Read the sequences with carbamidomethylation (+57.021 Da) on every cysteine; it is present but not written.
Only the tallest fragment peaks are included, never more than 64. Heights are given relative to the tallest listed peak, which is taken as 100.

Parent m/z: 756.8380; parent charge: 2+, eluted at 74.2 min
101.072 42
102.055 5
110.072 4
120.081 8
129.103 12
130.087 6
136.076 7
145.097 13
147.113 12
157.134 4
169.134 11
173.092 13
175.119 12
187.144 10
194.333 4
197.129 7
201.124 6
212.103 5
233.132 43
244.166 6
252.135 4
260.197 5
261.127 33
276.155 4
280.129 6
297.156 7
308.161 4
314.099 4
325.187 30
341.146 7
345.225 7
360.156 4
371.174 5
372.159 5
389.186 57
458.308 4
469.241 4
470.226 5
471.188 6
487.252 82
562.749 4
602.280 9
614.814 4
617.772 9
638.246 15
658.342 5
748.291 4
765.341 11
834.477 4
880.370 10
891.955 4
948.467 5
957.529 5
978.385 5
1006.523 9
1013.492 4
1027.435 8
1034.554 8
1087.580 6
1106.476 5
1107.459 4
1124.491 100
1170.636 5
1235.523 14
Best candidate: M[Oxidation]LQPFDYDPNEK
Reliability: confident, 99%
Mods: oxidation on M1
Chemical formula: C67H97N15O23S
Cleavages seen: 9 of 11
Observed mass: 1511.661 Da
Annotation: y1+ = 147.113 | y2+ = 276.155 | y4+ = 487.252 | y5+ = 602.280 | y6+ = 765.341 | y7+ = 880.370 | y8+ = 1027.435 | y9+ = 1124.491 | y9++ = 562.749 | b2+ = 261.127 | b3+ = 389.186 | y1-H2O+ = 129.103 | y1-NH3+ = 130.087 | y4-H2O+ = 469.241 | y4-NH3+ = 470.226 | y9-H2O+ = 1106.476 | y9-NH3+ = 1107.459 | y10-NH3+ = 1235.523 | y10-H2O++ = 617.772 | b2-CH4SO+ = 197.129 | b3-CH4SO+ = 325.187 | b3-H2O+ = 371.174 | b3-NH3+ = 372.159 | a2+ = 233.132 | int. PN = 212.103 | int. PNE = 341.146 | int. PFD = 360.156 | int. PFDYD = 638.246 | imm Q = 101.072 | imm E = 102.055 | imm F = 120.081 | imm Y = 136.076

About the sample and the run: Biological source: Homo sapiens. Experimental condition: material: saliva; clinical group: healthy; fraction: 3. Peptide fragmentation: HCD.